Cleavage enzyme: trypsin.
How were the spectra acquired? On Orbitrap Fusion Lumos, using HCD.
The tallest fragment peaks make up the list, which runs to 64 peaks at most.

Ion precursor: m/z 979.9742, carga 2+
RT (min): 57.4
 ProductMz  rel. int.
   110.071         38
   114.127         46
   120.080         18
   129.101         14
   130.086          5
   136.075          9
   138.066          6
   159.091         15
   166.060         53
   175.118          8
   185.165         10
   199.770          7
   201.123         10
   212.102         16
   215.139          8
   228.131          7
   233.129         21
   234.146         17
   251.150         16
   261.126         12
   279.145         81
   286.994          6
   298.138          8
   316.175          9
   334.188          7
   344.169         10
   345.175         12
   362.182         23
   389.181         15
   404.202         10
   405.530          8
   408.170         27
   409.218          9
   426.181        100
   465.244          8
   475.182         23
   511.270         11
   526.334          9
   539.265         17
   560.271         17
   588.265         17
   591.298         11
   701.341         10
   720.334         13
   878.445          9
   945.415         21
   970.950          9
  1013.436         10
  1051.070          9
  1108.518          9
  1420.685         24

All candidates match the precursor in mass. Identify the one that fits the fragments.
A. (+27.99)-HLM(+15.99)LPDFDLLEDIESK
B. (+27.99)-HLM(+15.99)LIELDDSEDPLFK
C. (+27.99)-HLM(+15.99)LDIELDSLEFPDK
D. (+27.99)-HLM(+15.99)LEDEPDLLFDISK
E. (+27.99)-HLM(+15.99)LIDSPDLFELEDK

A.

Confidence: 0.85
Annotation:
- 110.071: imm H
- 120.080: imm F
- 129.101: y1-H2O
- 130.086: y1-NH3
- 138.066: a1
- 166.060: b1
- 234.146: y2
- 251.150: a2
- 261.126: internal LM(+15.99)
- 279.145: b2
- 345.175: y3-H2O
- 362.182: b3-CH4SO
- 408.170: b3-H2O
- 426.181: b3
- 465.244: y8-NH3^2
- 475.182: internal PDFD
- 511.270: a4
- 539.265: b4
- 588.265: internal PDFDL
- 591.298: y5
- 720.334: y6
- 1013.436: b8
- 1108.518: b9-H2O
- 1420.685: y12